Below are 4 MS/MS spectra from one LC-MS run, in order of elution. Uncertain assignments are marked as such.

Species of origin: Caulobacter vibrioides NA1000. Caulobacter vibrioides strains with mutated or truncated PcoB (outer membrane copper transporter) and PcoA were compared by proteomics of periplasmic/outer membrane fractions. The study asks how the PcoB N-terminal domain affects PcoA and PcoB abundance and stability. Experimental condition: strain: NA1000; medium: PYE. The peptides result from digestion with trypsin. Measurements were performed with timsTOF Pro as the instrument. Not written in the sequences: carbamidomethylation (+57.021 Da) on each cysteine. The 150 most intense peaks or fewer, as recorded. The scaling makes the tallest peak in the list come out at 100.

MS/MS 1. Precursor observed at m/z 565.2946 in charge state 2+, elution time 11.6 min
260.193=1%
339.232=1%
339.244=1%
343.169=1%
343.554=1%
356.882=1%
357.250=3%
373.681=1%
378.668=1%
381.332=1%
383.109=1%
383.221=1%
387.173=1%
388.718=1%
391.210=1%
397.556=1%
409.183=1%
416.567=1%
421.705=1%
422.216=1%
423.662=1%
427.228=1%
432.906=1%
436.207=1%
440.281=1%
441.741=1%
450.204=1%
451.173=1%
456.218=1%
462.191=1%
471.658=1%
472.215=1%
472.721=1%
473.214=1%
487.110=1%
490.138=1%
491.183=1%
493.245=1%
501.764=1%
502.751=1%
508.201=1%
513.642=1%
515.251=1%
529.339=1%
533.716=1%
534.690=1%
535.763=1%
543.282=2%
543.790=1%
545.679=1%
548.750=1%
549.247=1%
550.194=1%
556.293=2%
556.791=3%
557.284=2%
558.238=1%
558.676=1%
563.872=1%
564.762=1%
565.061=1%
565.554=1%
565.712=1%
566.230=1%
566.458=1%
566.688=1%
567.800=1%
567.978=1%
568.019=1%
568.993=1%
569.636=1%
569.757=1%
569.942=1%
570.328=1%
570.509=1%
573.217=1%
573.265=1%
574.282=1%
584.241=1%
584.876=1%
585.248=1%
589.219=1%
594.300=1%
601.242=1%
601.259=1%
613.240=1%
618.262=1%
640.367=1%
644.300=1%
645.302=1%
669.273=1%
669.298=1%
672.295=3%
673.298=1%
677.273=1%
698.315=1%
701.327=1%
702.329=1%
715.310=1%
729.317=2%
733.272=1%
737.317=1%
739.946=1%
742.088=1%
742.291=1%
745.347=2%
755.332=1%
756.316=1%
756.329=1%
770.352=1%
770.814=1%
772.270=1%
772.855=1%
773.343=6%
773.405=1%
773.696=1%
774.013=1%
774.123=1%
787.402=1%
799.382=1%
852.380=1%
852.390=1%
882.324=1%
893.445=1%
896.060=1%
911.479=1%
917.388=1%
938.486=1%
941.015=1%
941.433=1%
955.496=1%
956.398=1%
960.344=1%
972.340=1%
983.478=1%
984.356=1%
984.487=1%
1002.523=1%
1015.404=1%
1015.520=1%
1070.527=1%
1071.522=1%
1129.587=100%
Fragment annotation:
- precursor, 1129.587
- b7, 773.343
- b6, 672.295
- y3, 357.250
- precursor-H2O(2+) isotope, 556.791
- a7, 745.347
- precursor-H2O(2+), 556.293
- b9, 983.478
- b8-H2O, 852.380
- b9 isotope, 984.487
- b7-NH3, 756.316
- b7(2+), 387.173
- b7-H2O, 755.332
- b5, 601.259
- a5, 573.265
- b6 isotope, 673.298
- y5, 529.339
- b3, 343.169
- a6, 644.300
- b4, 472.215
- y6-H2O, 640.367
Rank 1: RGEEEATPIK 90%
PTMs: none
Intensity explained: 79%
Neutral mass: 1128.575 Da

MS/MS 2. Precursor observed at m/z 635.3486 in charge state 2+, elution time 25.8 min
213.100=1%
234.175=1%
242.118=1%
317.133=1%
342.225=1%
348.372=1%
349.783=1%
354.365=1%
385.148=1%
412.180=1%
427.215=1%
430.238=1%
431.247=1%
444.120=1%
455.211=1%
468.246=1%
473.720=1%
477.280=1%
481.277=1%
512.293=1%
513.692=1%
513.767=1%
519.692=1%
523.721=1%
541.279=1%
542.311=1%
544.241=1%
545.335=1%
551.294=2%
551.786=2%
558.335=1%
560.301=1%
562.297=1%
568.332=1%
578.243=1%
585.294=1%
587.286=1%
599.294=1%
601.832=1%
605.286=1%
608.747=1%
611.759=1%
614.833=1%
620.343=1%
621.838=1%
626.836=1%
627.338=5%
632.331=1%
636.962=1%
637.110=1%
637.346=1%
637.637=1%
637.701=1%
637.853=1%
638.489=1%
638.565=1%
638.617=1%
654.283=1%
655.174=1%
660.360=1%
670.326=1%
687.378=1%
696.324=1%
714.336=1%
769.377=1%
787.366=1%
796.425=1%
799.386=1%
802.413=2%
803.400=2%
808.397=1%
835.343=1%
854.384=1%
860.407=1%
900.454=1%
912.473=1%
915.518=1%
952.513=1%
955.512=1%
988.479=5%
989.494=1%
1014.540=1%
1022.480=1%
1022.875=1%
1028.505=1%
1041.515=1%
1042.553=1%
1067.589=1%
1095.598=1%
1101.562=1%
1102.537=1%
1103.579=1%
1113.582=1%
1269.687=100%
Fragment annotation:
- precursor, 1269.687
- y10, 1042.553
- a11, 1067.589
- y11, 1113.582
- precursor-NH3(2+), 626.836
- y9, 955.512
- b6, 670.326
- b7, 769.377
- b11, 1095.598
- b5, 541.279
Rank 1: RASPEEVAAALR 60%; none of these 40%
Neutral mass: 1268.683 Da
Probable co-eluting peptide: VALWDEKPASR [z=2] - y4 430.238, y5 558.335, y6 687.378, y8 988.479, y9 1101.562

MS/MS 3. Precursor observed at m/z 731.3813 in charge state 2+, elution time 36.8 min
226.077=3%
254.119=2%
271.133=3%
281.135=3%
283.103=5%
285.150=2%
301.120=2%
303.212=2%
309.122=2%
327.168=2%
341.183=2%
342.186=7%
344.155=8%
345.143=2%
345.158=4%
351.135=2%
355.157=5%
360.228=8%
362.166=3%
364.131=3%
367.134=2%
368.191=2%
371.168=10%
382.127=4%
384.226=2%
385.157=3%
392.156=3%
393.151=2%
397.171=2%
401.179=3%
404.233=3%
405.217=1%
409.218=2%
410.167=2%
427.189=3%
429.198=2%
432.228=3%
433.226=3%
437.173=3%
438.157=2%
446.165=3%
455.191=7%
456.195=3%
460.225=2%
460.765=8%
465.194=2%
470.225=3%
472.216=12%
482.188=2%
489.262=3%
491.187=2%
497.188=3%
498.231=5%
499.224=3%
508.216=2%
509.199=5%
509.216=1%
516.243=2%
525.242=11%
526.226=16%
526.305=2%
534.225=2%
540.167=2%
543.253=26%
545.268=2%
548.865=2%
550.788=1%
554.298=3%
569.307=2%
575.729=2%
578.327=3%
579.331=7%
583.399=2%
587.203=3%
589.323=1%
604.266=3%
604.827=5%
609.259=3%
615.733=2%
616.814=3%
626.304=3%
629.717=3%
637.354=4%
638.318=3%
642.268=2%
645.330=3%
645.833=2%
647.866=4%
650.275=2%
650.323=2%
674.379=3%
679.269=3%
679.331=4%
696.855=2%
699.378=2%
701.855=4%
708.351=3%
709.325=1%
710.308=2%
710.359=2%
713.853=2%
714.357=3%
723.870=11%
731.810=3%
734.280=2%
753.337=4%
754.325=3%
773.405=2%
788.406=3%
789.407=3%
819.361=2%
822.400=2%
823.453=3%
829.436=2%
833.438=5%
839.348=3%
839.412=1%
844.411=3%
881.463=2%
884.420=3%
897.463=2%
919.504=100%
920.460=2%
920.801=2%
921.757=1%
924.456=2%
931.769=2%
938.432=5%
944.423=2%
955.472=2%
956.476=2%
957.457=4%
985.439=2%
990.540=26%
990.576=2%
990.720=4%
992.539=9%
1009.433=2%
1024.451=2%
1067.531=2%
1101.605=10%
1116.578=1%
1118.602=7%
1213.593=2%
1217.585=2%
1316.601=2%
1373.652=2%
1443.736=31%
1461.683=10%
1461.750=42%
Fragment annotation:
- y9, 919.504
- precursor, 1461.750
- b6, 543.253
- y10, 990.540
- b6-NH3, 526.226
- b5, 472.216
- b6-H2O, 525.242
- internal GNQA, 371.168
- y4, 360.228
- b4, 344.155
- y11, 1118.602
- b5-NH3, 455.191
- internal PMI, 342.186
- b10-NH3, 938.432
- b4 isotope, 345.158
- b8-H2O, 753.337
- y12(2+), 616.814
- b8-NH3, 754.325
- y7-NH3, 674.379
- internal TGNQ, 401.179
- y13(2+), 645.330
- b9, 884.420
- y6, 578.327
- b5-NH3 isotope, 456.195
- y13(2+) isotope, 645.833
- b10 isotope, 956.476
- b10, 955.472
Rank 1: ATGNQAPMIAFGGVK 90%
PTMs: none
Intensity explained: 47%
Neutral mass: 1460.748 Da

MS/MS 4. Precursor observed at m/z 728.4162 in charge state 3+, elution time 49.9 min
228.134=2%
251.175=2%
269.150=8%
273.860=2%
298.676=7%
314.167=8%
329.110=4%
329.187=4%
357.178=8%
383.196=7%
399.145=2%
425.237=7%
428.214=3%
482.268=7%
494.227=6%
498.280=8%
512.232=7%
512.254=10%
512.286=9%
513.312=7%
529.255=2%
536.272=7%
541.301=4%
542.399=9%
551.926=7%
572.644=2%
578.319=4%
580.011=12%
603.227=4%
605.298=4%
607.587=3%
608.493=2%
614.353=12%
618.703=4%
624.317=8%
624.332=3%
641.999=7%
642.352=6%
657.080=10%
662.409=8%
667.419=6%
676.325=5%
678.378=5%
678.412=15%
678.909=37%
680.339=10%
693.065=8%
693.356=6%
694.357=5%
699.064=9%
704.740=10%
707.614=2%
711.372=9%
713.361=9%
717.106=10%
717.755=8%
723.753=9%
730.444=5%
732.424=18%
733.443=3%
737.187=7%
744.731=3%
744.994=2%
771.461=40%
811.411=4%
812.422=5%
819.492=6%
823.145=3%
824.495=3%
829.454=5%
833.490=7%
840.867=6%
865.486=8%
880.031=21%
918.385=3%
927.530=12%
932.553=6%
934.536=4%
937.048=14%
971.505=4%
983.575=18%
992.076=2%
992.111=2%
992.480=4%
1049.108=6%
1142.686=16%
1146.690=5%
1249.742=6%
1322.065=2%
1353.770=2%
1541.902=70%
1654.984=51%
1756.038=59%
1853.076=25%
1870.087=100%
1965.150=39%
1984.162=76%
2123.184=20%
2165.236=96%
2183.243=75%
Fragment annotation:
- y17, 1870.087
- precursor, 2183.243
- y14, 1541.902
- y16, 1756.038
- y15, 1654.984
- y14(2+), 771.461
- y18-H2O, 1965.150
- y17-NH3, 1853.076
- y18-NH3(2+), 983.575
- y6, 732.424
- y10, 1142.686
- y12(2+), 678.412
- a6, 614.353
- y19(3+), 704.740
- b10-H2O(2+), 512.286
- b7-H2O, 711.372
- internal ELN, 357.178
- b3, 314.167
- internal VPEV, 425.237
- b5-NH3, 512.232
- b6, 642.352
- y15-NH3(2+), 819.492
- y8, 932.553
- b8-NH3, 811.411
- b6-H2O, 624.332
- b4, 428.214
- internal LN, 228.134
- b5, 529.255
- y18(2+), 992.076
Rank 1: AELNTLSVGRPITVPEVLFK 90%
PTMs: none
Intensity explained: 50%
Neutral mass: 2182.227 Da